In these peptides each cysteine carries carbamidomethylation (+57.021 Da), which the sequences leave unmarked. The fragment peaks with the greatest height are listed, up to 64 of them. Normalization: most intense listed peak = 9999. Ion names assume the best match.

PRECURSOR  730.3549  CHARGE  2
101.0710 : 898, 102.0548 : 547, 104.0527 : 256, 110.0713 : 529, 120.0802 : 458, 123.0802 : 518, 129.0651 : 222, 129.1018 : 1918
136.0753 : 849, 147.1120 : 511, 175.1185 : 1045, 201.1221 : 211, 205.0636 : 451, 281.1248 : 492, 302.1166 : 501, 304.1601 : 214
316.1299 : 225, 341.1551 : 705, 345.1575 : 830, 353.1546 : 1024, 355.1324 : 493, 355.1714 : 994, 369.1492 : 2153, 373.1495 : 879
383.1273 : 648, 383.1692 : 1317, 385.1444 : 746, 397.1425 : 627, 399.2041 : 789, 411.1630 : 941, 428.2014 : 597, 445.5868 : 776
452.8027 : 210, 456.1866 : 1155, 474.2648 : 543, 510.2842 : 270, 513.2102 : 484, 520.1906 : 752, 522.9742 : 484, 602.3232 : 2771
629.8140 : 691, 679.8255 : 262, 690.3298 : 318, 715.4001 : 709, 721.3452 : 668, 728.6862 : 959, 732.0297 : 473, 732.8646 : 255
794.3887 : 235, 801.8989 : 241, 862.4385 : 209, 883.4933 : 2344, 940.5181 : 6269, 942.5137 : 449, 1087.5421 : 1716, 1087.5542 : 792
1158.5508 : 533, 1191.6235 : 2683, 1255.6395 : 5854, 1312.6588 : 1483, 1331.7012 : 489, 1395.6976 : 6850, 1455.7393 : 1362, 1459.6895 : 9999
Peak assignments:
- 175.12: y1 +R
- 304.16: y2 +E
- 474.26: y4 +GI
- 602.32: y6 +GA
- 715.40: y7 +L
- 883.49: y9 +PA
- 940.52: y10 +G
- 1087.55: y11 +M[+15.9949]
- 1255.64: y13 +PA
- 1312.66: y14 +G
- 205.06: b2 +M[+15.9949]G
- 302.12: b3 +P
- 373.15: b4 +A
- 520.19: b5 +M[+15.9949]
- 456.19: b5-CH4SO
- 513.21: b6-CH4SO
- 794.39: b9-CH4SO
- 345.16: a4
- 721.35: precursor-H2O++
- 1459.69: precursor
- 316.13: int. PAM[+15.9949]
- 102.05: imm E
- 104.05: imm M
Likeliest peptide: M[+15.9949]GPAM[+15.9949]GPALGAGIER
Match confidence: very strong, 99%
Mods: oxidation on M1 and oxidation on M5
Elemental formula: C60H102N18O20S2
Intensity explained: 51%
Observed mass: 1458.695 Da
Residues whose order the peaks leave open: P7-A8, G10-A11, G12-I13

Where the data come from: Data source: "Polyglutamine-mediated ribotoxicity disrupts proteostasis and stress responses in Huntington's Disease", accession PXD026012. The study covers Homo sapiens and Mus musculus. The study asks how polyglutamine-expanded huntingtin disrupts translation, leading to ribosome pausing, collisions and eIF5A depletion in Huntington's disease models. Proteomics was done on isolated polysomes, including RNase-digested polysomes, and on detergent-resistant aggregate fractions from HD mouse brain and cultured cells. The sample: method: HCD, Orbitrap MS/MS peak list (MaxQuant). Enzyme: trypsin. Charge deconvolution was applied to those fragments whose charge was readable.